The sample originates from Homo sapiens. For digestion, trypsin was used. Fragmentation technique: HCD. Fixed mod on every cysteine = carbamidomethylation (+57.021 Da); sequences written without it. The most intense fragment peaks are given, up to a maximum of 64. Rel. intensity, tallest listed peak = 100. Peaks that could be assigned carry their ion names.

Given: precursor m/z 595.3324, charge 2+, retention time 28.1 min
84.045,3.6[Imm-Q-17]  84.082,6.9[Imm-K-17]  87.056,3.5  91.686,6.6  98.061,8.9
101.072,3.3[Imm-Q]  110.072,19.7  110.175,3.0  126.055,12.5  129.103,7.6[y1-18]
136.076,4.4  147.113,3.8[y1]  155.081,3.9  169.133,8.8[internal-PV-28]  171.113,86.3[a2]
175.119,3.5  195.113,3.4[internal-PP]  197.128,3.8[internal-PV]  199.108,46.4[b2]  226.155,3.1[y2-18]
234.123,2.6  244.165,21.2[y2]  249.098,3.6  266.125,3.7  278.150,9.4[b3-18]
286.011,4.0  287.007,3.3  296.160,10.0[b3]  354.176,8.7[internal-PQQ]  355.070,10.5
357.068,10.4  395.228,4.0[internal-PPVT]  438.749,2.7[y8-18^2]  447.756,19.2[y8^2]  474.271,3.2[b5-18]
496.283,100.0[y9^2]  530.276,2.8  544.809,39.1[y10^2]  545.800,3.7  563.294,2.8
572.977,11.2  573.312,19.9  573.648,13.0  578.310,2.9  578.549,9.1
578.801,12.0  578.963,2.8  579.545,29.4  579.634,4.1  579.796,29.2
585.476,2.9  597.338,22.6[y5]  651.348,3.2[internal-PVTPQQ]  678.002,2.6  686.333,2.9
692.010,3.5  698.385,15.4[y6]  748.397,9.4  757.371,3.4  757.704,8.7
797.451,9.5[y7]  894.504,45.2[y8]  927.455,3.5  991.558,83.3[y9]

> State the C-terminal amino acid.
That is lysine (K).

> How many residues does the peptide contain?
Peptide length = 11 residues.

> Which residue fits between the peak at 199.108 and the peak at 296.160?
The peaks are 97.052 apart, matching proline (P) with residue mass 97.053.

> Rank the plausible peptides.
TPPPVTPQQPK (confidence 0.99)